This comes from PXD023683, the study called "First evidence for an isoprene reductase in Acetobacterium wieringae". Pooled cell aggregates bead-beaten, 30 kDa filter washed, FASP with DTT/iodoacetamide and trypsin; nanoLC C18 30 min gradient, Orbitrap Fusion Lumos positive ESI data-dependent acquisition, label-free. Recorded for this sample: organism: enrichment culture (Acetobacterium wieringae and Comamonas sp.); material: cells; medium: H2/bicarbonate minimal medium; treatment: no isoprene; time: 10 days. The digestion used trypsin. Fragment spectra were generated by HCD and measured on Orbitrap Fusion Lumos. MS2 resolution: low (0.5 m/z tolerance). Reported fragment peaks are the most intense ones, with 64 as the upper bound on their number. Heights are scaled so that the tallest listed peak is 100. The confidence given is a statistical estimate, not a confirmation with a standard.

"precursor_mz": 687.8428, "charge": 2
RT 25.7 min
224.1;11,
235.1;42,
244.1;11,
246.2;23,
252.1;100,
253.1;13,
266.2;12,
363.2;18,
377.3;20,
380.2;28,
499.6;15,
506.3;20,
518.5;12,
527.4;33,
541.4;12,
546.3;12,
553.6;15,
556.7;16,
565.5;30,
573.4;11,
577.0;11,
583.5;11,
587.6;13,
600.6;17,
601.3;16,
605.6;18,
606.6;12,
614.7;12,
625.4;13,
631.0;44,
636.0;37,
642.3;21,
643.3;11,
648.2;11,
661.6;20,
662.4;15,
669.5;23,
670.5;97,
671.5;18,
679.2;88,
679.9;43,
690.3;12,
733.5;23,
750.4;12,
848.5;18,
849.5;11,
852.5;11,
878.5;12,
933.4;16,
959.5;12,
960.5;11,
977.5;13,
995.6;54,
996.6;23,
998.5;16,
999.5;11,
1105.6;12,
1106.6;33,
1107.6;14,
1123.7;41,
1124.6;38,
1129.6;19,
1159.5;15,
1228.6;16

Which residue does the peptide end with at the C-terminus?
It is lysine (K).

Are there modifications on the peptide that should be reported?
Nope.

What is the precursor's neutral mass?
The value is 1373.671 Da, the product of (m/z − 1.00728) and 2.

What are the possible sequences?
NHQFDKVEMVK (prob. 99%)

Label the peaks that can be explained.
224.1  a2
235.1  b2-NH3
246.2  y2
252.1  b2
363.2  b3-NH3
377.3  y3
380.2  b3
506.3  y4
527.4  b4
625.4  b5-NH3
631.0  y10++
642.3  b5
643.3  b5 isotope
679.2  precursor-H2O++
733.5  y6
848.5  y7
849.5  y7 isotope
995.6  y8
996.6  y8 isotope
998.5  b8
999.5  b8 isotope
1105.6  y9-H2O
1106.6  y9-NH3
1107.6  y9-NH3 isotope
1123.7  y9
1129.6  b9
1228.6  b10